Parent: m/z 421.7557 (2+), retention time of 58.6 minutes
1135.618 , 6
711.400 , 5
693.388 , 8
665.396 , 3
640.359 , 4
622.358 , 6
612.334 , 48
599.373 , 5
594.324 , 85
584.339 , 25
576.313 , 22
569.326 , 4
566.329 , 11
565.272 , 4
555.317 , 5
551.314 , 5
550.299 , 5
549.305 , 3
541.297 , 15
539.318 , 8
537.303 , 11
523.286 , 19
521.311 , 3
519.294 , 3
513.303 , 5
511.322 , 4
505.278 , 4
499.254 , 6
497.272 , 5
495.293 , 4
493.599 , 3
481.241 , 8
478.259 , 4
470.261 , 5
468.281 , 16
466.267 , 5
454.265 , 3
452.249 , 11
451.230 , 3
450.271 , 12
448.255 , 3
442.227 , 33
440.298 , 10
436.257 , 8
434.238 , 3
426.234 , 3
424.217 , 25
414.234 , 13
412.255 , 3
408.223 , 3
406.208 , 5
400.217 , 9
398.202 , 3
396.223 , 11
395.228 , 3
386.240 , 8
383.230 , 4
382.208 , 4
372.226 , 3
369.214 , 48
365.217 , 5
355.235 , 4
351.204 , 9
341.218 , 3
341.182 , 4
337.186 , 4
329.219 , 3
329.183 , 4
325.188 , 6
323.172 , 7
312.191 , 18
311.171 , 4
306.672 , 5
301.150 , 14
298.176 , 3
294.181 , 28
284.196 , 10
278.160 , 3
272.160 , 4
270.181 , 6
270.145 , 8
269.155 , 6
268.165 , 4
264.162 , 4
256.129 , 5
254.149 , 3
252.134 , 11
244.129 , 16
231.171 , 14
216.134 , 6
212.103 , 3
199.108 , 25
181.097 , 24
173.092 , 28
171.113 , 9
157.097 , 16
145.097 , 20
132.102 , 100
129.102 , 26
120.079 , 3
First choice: TAAPTIGVL (prob. 99%)
Mods: none
Elemental formula: C38H67N9O12
Monoisotopic mass: 841.4909 Da
Error: +7.0 ppm
Bonds covered: 7 of 8
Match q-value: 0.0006
Protein match: Ergosterol biosynthetic protein 28 homolog (ERG28, Q9UKR5)
Residues: 100-108
Species: Homo sapiens
Measured neutral mass: 841.497 Da
Stretches of unproven order: T1-A2
Fragment assignments:
132.102: y1
145.097: a2
173.092: b2
216.134: a3
231.171: y2
244.129: b3
252.134: internal APT-H2O
254.149: internal TIG-H2O
270.145: internal APT
270.181: y3-H2O
272.160: internal TIG
294.181: internal PTI-H2O
312.191: internal PTI
323.172: b4-H2O
341.182: b4
369.214: internal PTIG
383.230: internal APTI
414.234: a5
424.217: b5-H2O
442.227: b5
468.281: internal PTIGV
537.303: b6-H2O
555.317: b6
584.339: a7
594.324: b7-H2O
599.373: y6
612.334: b7
693.388: b8-H2O
711.400: b8

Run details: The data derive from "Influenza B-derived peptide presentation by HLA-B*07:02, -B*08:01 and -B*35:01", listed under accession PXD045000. Origin (species): Homo sapiens. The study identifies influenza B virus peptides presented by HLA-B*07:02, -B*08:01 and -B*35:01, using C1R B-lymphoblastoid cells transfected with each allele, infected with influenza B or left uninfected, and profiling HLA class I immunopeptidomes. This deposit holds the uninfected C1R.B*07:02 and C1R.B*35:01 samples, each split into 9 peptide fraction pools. The sample: strain: C1R.B*35:01; material: B-lymphoblastoid cells; genotype: transfected with HLA-B*35:01; treatment: uninfected; extract: HLA class I peptides immunopurified with W6/32 antibody; fraction: pool 1. Enzyme field: none; sample not digested. Mass spectrometer: Q Exactive.